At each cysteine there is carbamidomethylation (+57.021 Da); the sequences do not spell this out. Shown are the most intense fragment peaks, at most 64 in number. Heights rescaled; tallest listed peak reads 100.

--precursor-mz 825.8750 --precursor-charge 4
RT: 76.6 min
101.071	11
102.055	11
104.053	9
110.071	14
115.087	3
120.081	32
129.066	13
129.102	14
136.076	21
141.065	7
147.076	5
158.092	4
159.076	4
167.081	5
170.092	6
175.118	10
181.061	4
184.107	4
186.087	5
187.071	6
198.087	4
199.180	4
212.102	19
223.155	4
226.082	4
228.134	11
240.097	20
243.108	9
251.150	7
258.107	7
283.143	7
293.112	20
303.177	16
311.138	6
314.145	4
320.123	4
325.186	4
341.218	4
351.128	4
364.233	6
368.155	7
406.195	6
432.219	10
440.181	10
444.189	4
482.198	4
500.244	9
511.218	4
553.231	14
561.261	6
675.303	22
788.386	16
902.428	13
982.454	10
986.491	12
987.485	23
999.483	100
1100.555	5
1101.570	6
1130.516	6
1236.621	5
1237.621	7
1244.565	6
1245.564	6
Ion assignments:
175.12  y1 +R
303.18  y2 +Q
432.22  y3 +E
561.26  y4 +E
675.30  y5 +N
788.39  y6 +L
902.43  y7 +N
999.48  y8 +P
500.24  y8(2+)
187.07  b2 +AD
158.09  y1-17
982.45  y8-17
159.08  a2
184.11  int. PN-28
212.10  int. PN
228.13  int. LN
240.10  int. EQ-18
258.11  int. EQ
283.14  int. FY-28
293.11  int. YE
311.14  int. FY
325.19  int. PNL
341.22  int. ILN
406.20  int. YEI
440.18  int. FYE
511.22  int. AFYE
101.07  Imm-Q
102.06  Imm-E
104.05  Imm-M
120.08  Imm-F
136.08  Imm-Y
Putative IDs:
1. ADNNFNKEQQN[Deamidated]AFYEILNM[Oxidation]PNLNEEQR, 0.20
2. ADNN[Deamidated]FNKEQQNAFYEILNM[Oxidation]PNLNEEQR, 0.15
3. ADNNFN[Deamidated]KEQQNAFYEILNM[Oxidation]PNLNEEQR, 0.15
4. ADN[Deamidated]NFNKEQQNAFYEILNM[Oxidation]PNLNEEQR, 0.15
5. something else, 0.35
Localization is not certain.

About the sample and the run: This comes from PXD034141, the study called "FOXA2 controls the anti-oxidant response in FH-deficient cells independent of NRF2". Sample organism: Mus musculus. Sample details: strain: Fh1-/- clone 1 cell line; material: cells; genotype: Fh1 knockout; time: 48 hours culture; extract: RIME immunoprecipitation, on-bead tryptic digest. Proteins were digested with trypsin. Instrument = Q Exactive HF; fragmentation = HCD.